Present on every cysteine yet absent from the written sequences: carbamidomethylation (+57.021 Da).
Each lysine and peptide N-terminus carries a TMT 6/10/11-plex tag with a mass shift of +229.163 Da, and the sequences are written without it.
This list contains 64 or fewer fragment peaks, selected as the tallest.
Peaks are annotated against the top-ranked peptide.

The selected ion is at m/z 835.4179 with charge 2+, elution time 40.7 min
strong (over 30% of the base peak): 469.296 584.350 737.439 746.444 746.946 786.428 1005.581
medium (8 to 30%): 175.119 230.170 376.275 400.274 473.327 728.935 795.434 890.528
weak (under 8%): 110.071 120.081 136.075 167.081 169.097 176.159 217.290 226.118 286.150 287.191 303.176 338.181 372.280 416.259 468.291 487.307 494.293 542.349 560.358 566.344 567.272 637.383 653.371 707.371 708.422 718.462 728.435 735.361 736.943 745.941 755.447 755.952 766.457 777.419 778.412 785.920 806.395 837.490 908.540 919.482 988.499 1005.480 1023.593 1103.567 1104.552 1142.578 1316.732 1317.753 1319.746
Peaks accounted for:
175.119,y1 +R
303.176,y2 +Q
416.259,y3 +L
584.350,y5 +PA
1103.567,y10
287.191,b1 +G
400.274,b2 +L
567.272,b3 +S(+79.97)
735.361,b5 +PA
806.395,b6 +A
919.482,b7 +L
286.150,y2-NH3
653.371,y6-H3PO4
766.457,y7-H3PO4
837.490,y8-H3PO4
1005.581,y10-H3PO4
469.296,b3-H3PO4
566.344,b4-H3PO4
637.383,b5-H3PO4
708.422,b6-H3PO4
988.499,b8-H3PO4
372.280,a2
707.371,a5
786.428,parent-H3PO4^2
169.097,int(PA)
230.170,intact tag
Potential peptides:
* GLS(+79.97)PAALS(+79.97)PALQR: 99%
Modified residues: phosphorylation on S3 and phosphorylation on S8 | Formula: C64[13C]4H119N18[15N]O25P2 | Bond coverage: 10 of 12 | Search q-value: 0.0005 | Species: Danio rerio | Observed mass: 1668.821 Da | Residues the ladder does not order: P4-A5, P9-A10

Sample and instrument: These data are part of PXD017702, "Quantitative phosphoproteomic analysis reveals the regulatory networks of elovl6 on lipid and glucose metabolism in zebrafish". This sample is of Danio rerio origin. Recorded for this sample: material: liver; extract: IMAC phosphopeptide enrichment; tmt mix: wild type and elovl6 knockout livers. Enzymatic digestion was performed using trypsin. For these measurements the instrument was Q Exactive Plus and fragmentation was done by HCD.